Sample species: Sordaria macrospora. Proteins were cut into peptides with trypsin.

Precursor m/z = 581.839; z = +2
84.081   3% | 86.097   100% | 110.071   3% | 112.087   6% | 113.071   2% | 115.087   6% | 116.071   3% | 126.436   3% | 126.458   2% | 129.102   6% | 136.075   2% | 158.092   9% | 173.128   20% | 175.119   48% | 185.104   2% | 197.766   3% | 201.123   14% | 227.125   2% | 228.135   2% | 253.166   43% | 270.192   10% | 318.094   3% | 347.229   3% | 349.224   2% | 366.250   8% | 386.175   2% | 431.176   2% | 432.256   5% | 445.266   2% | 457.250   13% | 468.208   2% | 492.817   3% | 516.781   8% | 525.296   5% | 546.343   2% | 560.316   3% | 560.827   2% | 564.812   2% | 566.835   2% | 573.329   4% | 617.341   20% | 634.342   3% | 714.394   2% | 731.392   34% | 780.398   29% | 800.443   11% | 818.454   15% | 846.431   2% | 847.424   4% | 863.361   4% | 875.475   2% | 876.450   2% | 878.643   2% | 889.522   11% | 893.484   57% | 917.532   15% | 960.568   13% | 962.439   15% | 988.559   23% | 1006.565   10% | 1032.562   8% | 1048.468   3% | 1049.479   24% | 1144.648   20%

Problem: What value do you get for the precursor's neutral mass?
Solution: 1161.663 Da. Working: subtract the proton mass 1.00728 from the m/z, then multiply by 2.

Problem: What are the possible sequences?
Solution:
1) IRLYGQSVAR [0.99]

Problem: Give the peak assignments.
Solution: imm(L/I) = 86.097, imm(R-NH3) = 112.087, imm(Y) = 136.075, y1-NH3 = 158.092, y1 = 175.119, b2-NH3 = 253.166, b2 = 270.192, b3-NH3 = 366.250, y4 = 432.256, y9-NH3^2+ = 516.781, y9^2+ = 525.296, b4 = 546.343, y5 = 560.316, parent-NH3^2+ = 573.329, y6 = 617.341, b6-NH3 = 714.394, y7 = 780.398, b7-H2O = 800.443, b7 = 818.454, y8-H2O = 875.475, y8-NH3 = 876.450, a8 = 889.522, y8 = 893.484, b8 = 917.532, a9 = 960.568, b9 = 988.559, y9-NH3 = 1032.562

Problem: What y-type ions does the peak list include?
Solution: y1, y4, y5, y6, y7, y8 and y9.

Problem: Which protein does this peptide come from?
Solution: Rab GDP dissociation inhibitor (SMACR_01701, A0A8S9A132), residues 221 to 230.

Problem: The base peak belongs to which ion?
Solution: m/z 86.097, ion imm(L/I), the immonium ion of leucine or isoleucine.

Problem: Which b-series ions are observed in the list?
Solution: b2, b4, b7, b8 and b9.